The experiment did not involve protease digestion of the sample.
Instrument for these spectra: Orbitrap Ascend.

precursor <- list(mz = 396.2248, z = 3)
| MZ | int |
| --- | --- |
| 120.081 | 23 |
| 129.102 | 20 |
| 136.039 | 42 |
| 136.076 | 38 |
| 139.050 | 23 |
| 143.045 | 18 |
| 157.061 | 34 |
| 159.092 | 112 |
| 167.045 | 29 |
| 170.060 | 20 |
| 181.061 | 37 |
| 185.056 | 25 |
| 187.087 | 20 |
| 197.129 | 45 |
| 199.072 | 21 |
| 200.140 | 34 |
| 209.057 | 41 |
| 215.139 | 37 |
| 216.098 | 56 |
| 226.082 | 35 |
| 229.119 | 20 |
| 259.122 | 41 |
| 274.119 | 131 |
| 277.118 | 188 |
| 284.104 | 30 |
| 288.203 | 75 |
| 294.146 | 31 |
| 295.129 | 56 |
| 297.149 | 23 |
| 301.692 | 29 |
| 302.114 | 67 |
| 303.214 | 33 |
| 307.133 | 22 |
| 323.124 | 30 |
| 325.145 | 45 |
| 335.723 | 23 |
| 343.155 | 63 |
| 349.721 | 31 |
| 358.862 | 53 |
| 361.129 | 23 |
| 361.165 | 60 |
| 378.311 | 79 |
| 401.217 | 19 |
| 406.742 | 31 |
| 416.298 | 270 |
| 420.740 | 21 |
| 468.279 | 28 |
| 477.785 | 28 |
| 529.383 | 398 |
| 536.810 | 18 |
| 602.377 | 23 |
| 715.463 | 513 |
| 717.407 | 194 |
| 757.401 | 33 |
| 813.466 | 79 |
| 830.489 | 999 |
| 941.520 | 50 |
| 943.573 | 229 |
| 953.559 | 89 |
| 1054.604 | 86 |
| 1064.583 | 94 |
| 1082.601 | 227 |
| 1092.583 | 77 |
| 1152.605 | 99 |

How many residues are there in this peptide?
Residue count: 9.

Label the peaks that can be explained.
288.20 is y2+, 416.30 is y3+, 529.38 is y4+, 715.46 is y5+, 830.49 is y6+, 943.57 is y7+, 536.81 is y8++, 200.14 is y3-NH3++, 349.72 is y5-NH3++, 813.47 is y6-NH3+, 406.74 is y6-H2O++, 1054.60 is y8-H2O+, 226.08 is b2-H2O+, 216.10 is a2+, 229.12 is internal ID, 274.12 is internal DW-CO, 302.11 is internal DW, 159.09 is imm(W)

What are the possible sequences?
NEIDWLKRI
P(correct): 0.99
Competing matches: none close